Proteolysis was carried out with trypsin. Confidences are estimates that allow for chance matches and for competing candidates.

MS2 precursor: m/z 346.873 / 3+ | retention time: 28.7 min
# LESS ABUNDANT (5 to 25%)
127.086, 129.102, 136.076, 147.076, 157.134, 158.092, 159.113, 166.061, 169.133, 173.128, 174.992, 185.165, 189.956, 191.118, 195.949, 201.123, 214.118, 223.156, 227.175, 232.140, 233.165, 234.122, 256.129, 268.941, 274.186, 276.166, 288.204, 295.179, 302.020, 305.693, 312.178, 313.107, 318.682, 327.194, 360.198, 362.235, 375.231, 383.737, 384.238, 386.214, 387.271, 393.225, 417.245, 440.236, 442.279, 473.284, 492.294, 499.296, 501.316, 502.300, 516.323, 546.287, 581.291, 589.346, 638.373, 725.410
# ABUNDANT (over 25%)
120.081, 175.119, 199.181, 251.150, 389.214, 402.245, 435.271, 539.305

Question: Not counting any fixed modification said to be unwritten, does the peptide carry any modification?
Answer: No, none.

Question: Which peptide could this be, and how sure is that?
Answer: LLSSVVQHR
P(correct): 0.99

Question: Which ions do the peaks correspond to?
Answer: y1 (175.119), y2 (312.178), y3 (440.236), y4 (539.305), y5 (638.373), y6 (725.410), b2 (227.175), y1-NH3 (158.092), a2 (199.181)

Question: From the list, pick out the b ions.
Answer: b2.

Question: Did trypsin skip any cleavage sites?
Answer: Zero missed sites.